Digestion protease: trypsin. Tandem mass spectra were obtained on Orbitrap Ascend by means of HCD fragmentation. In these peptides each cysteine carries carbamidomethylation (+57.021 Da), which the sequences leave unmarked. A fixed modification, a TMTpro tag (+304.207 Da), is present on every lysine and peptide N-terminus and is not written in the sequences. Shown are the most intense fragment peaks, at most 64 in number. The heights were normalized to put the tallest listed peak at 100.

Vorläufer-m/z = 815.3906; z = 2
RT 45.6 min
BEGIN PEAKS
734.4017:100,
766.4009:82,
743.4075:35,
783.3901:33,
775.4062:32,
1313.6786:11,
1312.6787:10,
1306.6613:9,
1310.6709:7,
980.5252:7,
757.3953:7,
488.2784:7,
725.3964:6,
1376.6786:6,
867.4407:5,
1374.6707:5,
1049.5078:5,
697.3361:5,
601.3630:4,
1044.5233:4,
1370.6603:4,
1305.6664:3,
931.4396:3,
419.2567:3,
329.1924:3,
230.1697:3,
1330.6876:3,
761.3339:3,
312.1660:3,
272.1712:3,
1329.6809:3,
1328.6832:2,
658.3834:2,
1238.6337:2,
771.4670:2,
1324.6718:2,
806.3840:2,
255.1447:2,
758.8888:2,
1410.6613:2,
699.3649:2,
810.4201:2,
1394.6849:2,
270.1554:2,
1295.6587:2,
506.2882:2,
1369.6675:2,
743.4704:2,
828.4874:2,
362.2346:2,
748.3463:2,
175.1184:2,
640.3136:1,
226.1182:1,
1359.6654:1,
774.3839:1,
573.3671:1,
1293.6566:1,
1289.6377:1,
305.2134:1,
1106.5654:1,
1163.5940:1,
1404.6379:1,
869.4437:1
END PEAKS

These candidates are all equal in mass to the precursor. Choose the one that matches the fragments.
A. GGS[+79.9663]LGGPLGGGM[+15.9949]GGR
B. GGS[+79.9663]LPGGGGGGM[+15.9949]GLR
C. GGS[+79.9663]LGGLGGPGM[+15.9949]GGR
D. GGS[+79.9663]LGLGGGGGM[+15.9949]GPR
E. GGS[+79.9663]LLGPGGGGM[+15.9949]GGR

Option D. Matching b and y ions: 5 for A, 5 for B, 5 for C, 9 for D and 7 for E.

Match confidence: 0.99
Fragment matches: 175.1184 y_1 | 255.1447 y_2-NH3 | 272.1712 y_2 | 305.2134 whole tag | 312.1660 y_3-NH3 | 329.1924 y_3 | 362.2346 b_1 | 419.2567 b_2 | 488.2784 b_3-H3PO4 | 601.3630 b_4-H3PO4 | 640.3136 y_8-CH4SO | 658.3834 b_5-H3PO4 | 697.3361 y_9-CH4SO | 761.3339 y_9 | 766.4009 p-H3PO4^2 | 771.4670 b_6-H3PO4 | 783.3901 p-CH4SO^2 | 806.3840 p-H2O^2 | 810.4201 y_10-CH4SO | 828.4874 b_7-H3PO4 | 867.4407 y_11-CH4SO | 869.4437 b_6 | 931.4396 y_11 | 980.5252 y_12-CH4SO | 1044.5233 y_12